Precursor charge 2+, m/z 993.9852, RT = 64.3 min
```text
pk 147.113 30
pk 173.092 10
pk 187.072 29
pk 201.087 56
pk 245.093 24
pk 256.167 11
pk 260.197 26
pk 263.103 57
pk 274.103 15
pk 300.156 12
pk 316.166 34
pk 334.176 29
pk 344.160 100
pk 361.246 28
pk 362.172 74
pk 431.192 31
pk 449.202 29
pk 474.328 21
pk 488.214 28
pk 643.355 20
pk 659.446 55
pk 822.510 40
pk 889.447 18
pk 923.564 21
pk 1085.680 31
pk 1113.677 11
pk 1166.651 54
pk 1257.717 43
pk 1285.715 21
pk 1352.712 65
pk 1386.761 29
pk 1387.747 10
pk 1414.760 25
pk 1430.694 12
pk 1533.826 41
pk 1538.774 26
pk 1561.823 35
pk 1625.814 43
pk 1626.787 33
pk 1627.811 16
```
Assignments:
147.113 y1 +K
260.197 y2 +L
361.246 y3 +T
474.328 y4 +L
659.446 y6 +GK
822.510 y7 +Y
923.564 y8 +T
1166.651 y11 +GDA
1352.712 y13 +GE
1538.774 y15 +GE
1625.814 y16 +S
263.103 b2 +(+27.99)-FS
362.172 b3 +V
449.202 b4 +S
245.093 b2-H2O
344.160 b3-H2O
431.192 b4-H2O
488.214 b5-H2O
334.176 a3
173.092 internal AT
187.072 internal GE
274.103 internal SGE
Best candidate: (+27.99)-FSVSGEGEGDATYGKLTLK (0.70) or FS(+27.99)VSGEGEGDATYGKLTLK (0.15)
Protein match: Green fluorescent protein (GFP, P42212); Species: Aequorea victoria; Neutral mass: 1985.956 Da

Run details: The analysed material came from Arabidopsis thaliana. Conditions of this sample: strain: Col-0; material: roots; treatment: naphthyl acetic acid; dose: 5 µM; time: 3 days after treatment (17 days growth); medium: 0.3x Murashige and Skoog, 1% sucrose, liquid; extract: anti-GFP co-immunoprecipitation of crosslinked microsomes. The proteins had been digested by trypsin. The mass spectrometer used for acquisition was Q Exactive.